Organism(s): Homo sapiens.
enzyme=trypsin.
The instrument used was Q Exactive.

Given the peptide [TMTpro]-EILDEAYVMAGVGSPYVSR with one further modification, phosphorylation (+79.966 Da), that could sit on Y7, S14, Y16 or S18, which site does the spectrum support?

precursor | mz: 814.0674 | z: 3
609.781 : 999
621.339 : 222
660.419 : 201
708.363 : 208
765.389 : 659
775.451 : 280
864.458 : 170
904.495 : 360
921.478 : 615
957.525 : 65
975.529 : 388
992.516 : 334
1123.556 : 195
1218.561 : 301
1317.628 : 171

Putting the modification on Y7 matches y7 at 765.389, y9 at 921.478 and y10 at 992.516; putting it on S14 does not. The ions y7 at 765.389, y9 at 921.478 and y10 at 992.516 fit Y7 and not Y16. The signal assigned to y7 at 765.389, y9 at 921.478 and y10 at 992.516 is compatible with Y7 and not with S18. Y7 is the site: [TMTpro]-EILDEAY[Phospho]VMAGVGSPYVSR.

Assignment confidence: firm, 99%
Ion assignments: {"621.339": "y5", "660.419": "b3", "708.363": "y6", "765.389": "y7", "775.451": "b4", "864.458": "y8", "904.495": "b5", "921.478": "y9", "957.525": "b6-H2O", "975.529": "b6", "992.516": "y10", "1123.556": "y11", "1218.561": "b7", "1317.628": "b8"}